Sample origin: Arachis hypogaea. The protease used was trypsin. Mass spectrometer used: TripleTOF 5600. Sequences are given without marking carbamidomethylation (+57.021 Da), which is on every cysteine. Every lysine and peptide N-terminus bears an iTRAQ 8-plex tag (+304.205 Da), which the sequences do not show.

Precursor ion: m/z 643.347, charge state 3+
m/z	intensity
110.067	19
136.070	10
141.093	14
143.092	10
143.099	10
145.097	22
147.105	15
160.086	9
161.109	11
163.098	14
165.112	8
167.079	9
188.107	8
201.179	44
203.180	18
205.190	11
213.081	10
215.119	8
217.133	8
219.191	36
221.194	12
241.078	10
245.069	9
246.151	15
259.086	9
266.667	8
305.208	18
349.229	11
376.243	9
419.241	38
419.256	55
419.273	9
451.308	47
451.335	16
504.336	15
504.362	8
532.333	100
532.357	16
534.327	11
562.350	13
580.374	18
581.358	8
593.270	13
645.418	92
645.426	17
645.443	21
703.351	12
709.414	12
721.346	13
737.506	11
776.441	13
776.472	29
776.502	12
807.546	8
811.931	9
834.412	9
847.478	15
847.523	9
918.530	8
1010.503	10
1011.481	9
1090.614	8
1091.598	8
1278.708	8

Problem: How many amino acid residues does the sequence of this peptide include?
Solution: Number of residues: 12.

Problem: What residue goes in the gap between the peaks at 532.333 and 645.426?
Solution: The spacing comes out at 113.093. That corresponds to leucine or isoleucine (L/I), residue mass 113.084.

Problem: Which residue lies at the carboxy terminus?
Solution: Lysine, written K.

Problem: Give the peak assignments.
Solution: 709.414 y3, 1010.503 y6, 419.256 b1, 532.333 b2, 645.426 b3, 776.472 b4, 918.530 b6, 562.350 y2-H2O, 504.336 a2

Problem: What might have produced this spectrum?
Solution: NILMAAGDEEEK
ID confidence: high, 99%

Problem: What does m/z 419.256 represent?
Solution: Ion: b1. m/z: 419.256. Corresponds to the first residue (N), charge 1+.